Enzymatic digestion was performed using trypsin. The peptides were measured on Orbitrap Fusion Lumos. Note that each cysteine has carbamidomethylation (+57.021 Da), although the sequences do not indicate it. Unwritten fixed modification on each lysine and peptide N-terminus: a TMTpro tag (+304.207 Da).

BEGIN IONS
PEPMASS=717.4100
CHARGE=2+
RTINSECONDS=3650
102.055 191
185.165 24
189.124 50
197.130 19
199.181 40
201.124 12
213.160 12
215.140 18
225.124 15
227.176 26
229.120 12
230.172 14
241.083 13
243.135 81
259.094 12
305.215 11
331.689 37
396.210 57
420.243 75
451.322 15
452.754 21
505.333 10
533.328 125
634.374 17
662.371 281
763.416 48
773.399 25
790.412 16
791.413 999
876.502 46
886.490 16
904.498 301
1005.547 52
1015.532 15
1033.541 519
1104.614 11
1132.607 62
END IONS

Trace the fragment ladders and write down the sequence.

The 2+ precursor ion, m/z 717.4100, has neutral mass 1432.805 Da.

b series read N-terminus first; origin at a proton (1.007):
b1 420.243: +419.236 = D with the terminal +304.21
b2 533.328: +113.085 = L/I
b3 662.371: +129.043 = E
b4 791.413: +129.042 = E
b5 904.498: +113.085 = L/I
b6 1033.541: +129.043 = E
b7 1132.607: +99.066 = V
Going from the last b ion to the whole peptide (MH+ minus water): 283.20 = a gap, left open

Partial sequence: DLEELEV<gap 283.20>. Mass does not tell L from I, so L stands for either.

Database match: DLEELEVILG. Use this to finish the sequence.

283.20 Da is ILG, whose residues add up to 283.190.
Peptide mass: 1432.799 Da (calculated).

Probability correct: 99%
Fragment assignments: y2 189.124, b1 420.243, b2 533.328, b3 662.371, b4 791.413, b5 904.498, b6 1033.541, b7 1132.607, b4-H2O 773.399, b5-H2O 886.490, b6-H2O 1015.532, a2 505.333, a3 634.374, a4 763.416, a5 876.502, a6 1005.547, a7 1104.614, internal-VI-CO 185.165, internal-IL-CO 199.181, internal-EV-CO 201.124, internal-VI 213.160, internal-LE-CO 215.140, internal-LE-H2O 225.124, internal-IL 227.176, internal-EV 229.120, internal-EE-H2O 241.083, internal-LE 243.135, internal-EE 259.094, imm E 102.055, intact tag 305.215